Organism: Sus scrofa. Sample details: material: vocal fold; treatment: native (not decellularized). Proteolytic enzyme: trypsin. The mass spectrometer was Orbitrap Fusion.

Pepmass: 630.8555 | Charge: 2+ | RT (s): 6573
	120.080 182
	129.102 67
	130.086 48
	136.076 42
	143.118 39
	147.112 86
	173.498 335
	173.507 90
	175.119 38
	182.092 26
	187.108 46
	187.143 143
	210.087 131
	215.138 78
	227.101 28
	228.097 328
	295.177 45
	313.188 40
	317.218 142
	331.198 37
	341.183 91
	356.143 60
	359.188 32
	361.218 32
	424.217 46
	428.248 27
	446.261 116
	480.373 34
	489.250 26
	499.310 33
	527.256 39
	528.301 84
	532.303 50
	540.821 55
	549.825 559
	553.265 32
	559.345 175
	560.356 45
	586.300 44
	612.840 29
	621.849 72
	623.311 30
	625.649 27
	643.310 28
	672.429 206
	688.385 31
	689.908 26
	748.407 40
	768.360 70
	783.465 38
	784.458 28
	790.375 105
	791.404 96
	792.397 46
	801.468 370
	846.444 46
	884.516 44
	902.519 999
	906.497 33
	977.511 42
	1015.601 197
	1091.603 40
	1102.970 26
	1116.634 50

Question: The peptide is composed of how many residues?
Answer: Residues: 12.

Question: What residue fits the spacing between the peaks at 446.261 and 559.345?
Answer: The distance between the peaks is 113.084, which fits the residue mass of leucine or isoleucine (L/I), 113.084.

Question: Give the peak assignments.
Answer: 147.112 [y(1)], 317.218 [y(3)], 446.261 [y(4)], 559.345 [y(5)], 672.429 [y(6)], 801.468 [y(7)], 902.519 [y(8)], 1015.601 [y(9)], 1116.634 [y(10)], 359.188 [b(4)], 129.102 [y(1)-H2O], 130.086 [y(1)-NH3], 428.248 [y(4)-H2O], 783.465 [y(7)-H2O], 884.516 [y(8)-H2O], 549.825 [y(10)-H2O^2], 228.097 [b(3)-H2O], 341.183 [b(4)-H2O], 331.198 [a(4)], 621.849 [p-H2O^2], 187.143 [internal TL-CO], 215.138 [internal TL]

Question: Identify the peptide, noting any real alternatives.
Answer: GSTLTELLEGLK
Match probability: 99%
Runners-up: none close

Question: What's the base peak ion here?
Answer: m/z: 902.519 | Ion: y(8) | Description: the last 8 residues (TELLEGLK), charge 1+